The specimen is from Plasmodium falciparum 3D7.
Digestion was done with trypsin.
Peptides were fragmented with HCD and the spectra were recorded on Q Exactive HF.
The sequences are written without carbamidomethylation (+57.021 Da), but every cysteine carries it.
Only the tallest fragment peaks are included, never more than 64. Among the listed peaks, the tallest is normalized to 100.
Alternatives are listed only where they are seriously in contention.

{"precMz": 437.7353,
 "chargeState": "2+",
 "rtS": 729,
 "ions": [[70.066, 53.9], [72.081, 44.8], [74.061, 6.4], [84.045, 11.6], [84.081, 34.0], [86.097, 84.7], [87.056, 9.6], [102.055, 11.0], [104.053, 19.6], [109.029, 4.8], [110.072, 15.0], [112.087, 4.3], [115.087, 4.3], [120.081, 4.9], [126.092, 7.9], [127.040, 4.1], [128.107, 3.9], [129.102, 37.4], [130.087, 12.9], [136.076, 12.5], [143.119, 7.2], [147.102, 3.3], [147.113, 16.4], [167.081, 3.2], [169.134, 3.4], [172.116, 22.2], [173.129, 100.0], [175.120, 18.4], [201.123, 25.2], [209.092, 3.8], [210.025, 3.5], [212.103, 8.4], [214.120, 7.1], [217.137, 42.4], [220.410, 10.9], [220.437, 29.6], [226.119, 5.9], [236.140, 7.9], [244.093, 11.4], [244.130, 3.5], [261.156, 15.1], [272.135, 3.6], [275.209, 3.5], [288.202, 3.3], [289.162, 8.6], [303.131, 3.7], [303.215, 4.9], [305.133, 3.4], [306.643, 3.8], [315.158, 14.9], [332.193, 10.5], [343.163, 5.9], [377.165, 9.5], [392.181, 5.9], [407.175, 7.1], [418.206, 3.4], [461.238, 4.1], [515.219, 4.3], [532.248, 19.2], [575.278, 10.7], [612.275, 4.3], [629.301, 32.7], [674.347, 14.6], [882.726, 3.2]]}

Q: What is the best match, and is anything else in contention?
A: SLVNEANK
Estimated confidence: 0.99
Competing matches: none

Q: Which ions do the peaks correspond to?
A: 72.08 immonium V | 84.05 immonium E-H2O | 84.08 immonium K-NH3 | 86.10 immonium L/I | 87.06 immonium N | 102.06 immonium E | 129.10 y1-H2O | 130.09 y1-NH3 | 147.11 y1 | 173.13 a2 | 201.12 b2 | 244.13 y2-NH3 | 261.16 y2 | 332.19 y3 | 343.16 internal VNE | 461.24 y4 | 575.28 y5 | 674.35 y6

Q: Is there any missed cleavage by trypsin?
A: Missed cleavages: none.

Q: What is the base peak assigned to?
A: m/z 173.129: a2, the first 2 residues (SL), charge 1+, minus CO.

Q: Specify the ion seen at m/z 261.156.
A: It is y2 at m/z 261.156: the last 2 residues (NK), charge 1+.